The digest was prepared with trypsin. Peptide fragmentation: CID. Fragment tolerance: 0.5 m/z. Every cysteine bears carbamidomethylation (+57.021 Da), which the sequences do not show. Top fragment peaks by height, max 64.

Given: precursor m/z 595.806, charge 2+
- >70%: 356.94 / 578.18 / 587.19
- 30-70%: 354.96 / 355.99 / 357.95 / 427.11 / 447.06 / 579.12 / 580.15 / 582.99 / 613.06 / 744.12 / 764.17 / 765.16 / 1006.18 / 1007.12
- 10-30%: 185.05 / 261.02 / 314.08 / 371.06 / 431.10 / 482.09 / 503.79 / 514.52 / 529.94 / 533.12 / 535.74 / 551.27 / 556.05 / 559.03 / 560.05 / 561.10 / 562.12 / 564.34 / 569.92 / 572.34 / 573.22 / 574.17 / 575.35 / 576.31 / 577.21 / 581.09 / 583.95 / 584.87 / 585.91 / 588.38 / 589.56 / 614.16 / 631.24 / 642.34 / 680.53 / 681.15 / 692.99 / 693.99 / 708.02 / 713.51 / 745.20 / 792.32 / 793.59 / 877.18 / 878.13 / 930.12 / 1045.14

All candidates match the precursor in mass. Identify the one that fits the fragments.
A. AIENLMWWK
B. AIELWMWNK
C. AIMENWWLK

AIELWMWNK, labeled B. Matched b and y ions stand at 6 for A, 14 for B and 6 for C.

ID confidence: 0.99
Peak labels: 578.18 is y4; 764.17 is y5; 447.06 is y3; 1006.18 is y7; 427.11 is b4; 744.12 is b6; 613.06 is b5; 1007.12 is y7 M+1; 877.18 is y6; 561.10 is y4-NH3; 503.79 is y7(2+); 314.08 is b3; 878.13 is y6 M+1; 185.05 is b2; 261.02 is y2; 745.20 is b6 M+1; 930.12 is b7; 562.12 is y4-NH3 M+1